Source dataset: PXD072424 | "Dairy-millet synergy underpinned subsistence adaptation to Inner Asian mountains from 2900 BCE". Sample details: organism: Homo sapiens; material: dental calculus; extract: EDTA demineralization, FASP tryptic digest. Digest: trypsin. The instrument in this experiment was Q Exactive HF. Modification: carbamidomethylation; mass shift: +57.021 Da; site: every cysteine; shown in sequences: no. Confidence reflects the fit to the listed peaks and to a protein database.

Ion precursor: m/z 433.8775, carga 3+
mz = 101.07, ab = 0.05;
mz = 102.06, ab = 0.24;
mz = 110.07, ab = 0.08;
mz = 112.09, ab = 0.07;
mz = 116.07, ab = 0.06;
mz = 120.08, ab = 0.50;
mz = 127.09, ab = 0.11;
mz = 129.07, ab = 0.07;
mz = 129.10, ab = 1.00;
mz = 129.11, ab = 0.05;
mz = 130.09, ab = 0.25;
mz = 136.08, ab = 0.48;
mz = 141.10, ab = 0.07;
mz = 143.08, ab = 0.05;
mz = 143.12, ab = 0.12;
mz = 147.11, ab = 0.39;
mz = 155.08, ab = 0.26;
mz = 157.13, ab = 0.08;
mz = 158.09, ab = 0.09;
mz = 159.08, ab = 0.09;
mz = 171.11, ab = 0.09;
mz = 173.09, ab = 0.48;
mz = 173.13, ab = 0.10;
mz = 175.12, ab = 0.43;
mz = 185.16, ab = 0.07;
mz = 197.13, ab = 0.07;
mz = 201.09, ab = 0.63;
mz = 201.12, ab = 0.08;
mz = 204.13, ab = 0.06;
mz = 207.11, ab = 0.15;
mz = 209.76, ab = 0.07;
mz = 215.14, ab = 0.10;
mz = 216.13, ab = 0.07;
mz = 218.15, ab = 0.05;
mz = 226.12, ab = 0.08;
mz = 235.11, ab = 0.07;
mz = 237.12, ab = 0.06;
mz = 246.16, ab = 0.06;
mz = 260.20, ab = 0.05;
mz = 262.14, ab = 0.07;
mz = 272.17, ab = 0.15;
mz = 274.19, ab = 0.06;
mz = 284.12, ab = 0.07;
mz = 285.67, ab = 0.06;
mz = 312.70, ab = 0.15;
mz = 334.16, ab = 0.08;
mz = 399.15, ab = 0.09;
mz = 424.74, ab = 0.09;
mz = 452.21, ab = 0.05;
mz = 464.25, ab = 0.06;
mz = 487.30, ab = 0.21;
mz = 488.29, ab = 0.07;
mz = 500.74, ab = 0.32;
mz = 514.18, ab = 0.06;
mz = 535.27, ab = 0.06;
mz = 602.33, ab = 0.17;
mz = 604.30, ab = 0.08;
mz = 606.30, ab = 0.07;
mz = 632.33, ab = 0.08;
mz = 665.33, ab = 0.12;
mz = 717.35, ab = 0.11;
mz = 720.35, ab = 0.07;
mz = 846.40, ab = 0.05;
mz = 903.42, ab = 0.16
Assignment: AEVPGQ[Deamidated]DN[Deamidated]SKPR (confidence 0.99)
Modified residues: deamidation on Q6 and deamidation on N8
Chemical formula: C53H86N16O22
Precursor mass error: +0.3 ppm
Bonds covered: 9 of 11
Neutral mass: 1298.611 Da
Peak annotations: 201.09: b(2)+, 173.09: a(2)+, 175.12: y(1)+, 500.74: y(9)++, 102.06: imm(E), 487.30: y(4)+, 602.33: y(5)+, 903.42: y(8)+, 272.17: y(2)+, 717.35: y(6)+, 399.15: PGQ[Deamidated]D internal, 158.09: y(1)-NH3+, 334.16: y(9)+++, 112.09: imm(R-NH3), 284.12: PGQ[Deamidated] internal, 514.18: PGQ[Deamidated]DN[Deamidated] internal, 129.11: imm(R), 452.21: y(8)++, 846.40: y(7)+